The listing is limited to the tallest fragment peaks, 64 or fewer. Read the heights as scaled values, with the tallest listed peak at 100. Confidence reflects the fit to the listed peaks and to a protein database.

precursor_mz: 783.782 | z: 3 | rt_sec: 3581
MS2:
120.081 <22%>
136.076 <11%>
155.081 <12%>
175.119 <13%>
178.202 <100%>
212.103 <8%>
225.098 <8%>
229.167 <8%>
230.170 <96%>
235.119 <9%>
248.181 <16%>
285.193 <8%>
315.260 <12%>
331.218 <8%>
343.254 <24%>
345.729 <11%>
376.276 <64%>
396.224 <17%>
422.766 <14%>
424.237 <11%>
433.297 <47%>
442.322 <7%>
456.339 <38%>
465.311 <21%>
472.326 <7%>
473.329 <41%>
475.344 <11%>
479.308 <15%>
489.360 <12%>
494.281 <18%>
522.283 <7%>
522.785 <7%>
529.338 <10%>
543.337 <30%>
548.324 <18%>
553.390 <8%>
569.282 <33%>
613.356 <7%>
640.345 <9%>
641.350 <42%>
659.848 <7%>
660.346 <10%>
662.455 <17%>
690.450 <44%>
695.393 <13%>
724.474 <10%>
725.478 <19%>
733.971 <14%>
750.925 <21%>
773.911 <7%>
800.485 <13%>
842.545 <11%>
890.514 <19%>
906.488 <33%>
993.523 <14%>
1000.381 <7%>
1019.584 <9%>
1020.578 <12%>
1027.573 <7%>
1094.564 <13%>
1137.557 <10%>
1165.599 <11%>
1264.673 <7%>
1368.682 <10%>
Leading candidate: [TMT6plex]-LLPHPGLQVATSPNFDGK[TMT6plex]
Est. probability: 99%
Alternative assignments: none found
Mods: a TMT 6/10/11-plex tag on the N-terminus and a TMT 6/10/11-plex tag on K18; Formula: C102[13C]8H175N25[15N]2O29; Calculated monoisotopic mass: 2348.3258 Da; Share of listed intensity explained: 47%; Backbone bonds with an ion: 15 of 17; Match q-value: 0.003; Species: Mus musculus; Termini: one end was not made by the enzyme; Residues the ladder does not order: P5-G6, P13-N14
Peak annotations: Imm-F (120.08) | whole tag (230.17) | a_1 (315.26) | b_1 (343.25) | b_4^2 (345.73) | y_1 (376.28) | internal-PGLQ (396.22) | b_6^2 (422.77) | y_2 (433.30) | b_2 (456.34) | b_7^2 (479.31) | b_8^2 (543.34) | y_3 (548.32) | b_3 (553.39) | a_4 (662.46) | b_4 (690.45) | y_4 (695.39) | y_6 (906.49) | y_7 (993.52) | y_8 (1094.56) | y_9 (1165.60) | y_10 (1264.67)

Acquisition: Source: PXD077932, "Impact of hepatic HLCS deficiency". The sample analysed here came from Mus musculus. The sample: run type: fraction series; material: liver; genotype: Hlcs floxed; time: 24 h fasted; tmt mix: eGFP-injected control and iCre-injected Hlcs liver knockout; fraction: 11. Digestion was done with trypsin. Setup: Orbitrap Fusion Lumos, HCD.